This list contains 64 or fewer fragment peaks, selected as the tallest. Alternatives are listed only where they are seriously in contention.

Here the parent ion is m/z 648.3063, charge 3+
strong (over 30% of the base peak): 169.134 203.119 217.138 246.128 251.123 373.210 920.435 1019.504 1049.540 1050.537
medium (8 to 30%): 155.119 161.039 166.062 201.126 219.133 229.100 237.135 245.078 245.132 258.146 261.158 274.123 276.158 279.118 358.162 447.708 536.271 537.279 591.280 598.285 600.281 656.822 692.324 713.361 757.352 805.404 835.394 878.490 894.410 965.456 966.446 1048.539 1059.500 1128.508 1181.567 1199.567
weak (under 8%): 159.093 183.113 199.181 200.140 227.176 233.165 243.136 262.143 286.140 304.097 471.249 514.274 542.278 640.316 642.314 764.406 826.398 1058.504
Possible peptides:
1. C[Carbamidomethyl]IDELLAYAHDTQHEK - 0.99
Mods: carbamidomethylation on C1 | Formula: C83H127N23O29S | Precursor mass error: +4.1 ppm | Bonds covered: 10 of 15 | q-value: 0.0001 | Measured neutral mass: 1941.897 Da | Order not shown by the fragments: C1-I2, D3-E4, T12-H14, E15-K16
Marked peaks:
246.13	a2
258.15	y2-H2O
274.12	b2
276.16	y2
358.16	IDE internal
447.71	y7++
471.25	IDEL internal
591.28	y10-H2O++
600.28	y10++
642.31	y5
656.82	y11++
713.36	y12++
757.35	y6
826.40	y14-H2O++
835.39	y14++
894.41	y7
965.46	y8
1128.51	y9
1199.57	y10

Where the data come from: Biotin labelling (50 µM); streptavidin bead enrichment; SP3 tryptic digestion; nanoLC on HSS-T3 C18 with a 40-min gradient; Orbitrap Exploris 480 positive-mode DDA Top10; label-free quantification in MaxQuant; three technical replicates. Sample details: organism: Plasmodium falciparum; strain: NF54; extract: streptavidin pull-down of biotinylated proteins; method: nanoLC-MS/MS Orbitrap Exploris 480 DDA positive mode. Protease: trypsin. The spectra were recorded with HCD fragmentation.